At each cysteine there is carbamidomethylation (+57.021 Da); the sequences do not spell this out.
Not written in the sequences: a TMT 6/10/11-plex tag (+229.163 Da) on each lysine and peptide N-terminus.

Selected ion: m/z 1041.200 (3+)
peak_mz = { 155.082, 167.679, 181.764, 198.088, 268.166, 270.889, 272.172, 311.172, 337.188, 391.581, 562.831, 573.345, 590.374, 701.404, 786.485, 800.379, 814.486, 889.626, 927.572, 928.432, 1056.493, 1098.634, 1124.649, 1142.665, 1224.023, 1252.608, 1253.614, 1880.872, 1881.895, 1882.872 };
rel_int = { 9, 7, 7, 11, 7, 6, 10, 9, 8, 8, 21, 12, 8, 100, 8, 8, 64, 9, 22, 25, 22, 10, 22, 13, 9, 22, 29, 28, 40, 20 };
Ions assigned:
272.172 y2
800.379 y6
928.432 y8
1056.493 y9
1252.608 y11
1880.872 y17
573.345 b3
701.404 b4
814.486 b5
927.572 b6
1142.665 b8
1124.649 b8-H2O
155.082 PG internal
268.166 PGI internal
311.172 NPV internal
1253.614 y11 iso1
ID: LTEQILNTVPGISCNPVQGAMYSFPR
Estimated confidence: 0.90
Elemental formula: C135[13C]4H222N35[15N]O41S2
Calculated monoisotopic mass: 3120.5939 Da
Explained intensity: 70%
Bond coverage: 11 of 25
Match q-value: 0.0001
Measured neutral mass: 3120.578 Da
Order taken from the database: L1-E3, N7-T8, P10-N15, P16-V17, G19-A20, M21-F24, P25-R26

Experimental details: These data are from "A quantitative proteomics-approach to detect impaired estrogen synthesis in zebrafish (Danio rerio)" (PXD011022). Taxonomy: Danio rerio. Sample details: material: liver; time: 21 days exposure. Enzyme used for proteolysis: trypsin. The instrument in this experiment was Q Exactive.